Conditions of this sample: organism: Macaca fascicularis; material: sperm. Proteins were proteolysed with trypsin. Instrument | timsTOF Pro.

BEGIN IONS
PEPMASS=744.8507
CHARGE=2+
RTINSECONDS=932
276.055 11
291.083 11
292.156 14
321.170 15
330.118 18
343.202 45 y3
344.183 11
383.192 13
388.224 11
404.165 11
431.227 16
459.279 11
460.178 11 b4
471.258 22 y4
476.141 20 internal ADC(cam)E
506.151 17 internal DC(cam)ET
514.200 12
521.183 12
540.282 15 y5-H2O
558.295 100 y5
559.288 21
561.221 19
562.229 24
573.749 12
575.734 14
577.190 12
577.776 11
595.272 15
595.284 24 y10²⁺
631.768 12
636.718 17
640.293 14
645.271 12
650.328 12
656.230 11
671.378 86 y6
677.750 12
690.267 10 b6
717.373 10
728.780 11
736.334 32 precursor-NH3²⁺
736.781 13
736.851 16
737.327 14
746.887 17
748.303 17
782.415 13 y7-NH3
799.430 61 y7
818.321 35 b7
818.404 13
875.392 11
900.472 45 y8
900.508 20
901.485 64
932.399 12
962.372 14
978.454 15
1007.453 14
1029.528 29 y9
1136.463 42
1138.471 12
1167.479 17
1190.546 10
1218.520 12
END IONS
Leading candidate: LADC(cam)ETQLSQAPR
Posterior probability: 0.99
Could also be: none in contention
Modifications: carbamidomethylation on C4
Calculated monoisotopic mass: 1487.7038 Da
Bonds covered: 8 of 12
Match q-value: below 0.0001
Neutral mass: 1487.687 Da
Order not fixed by the main ion series: L1-D3, A11-R13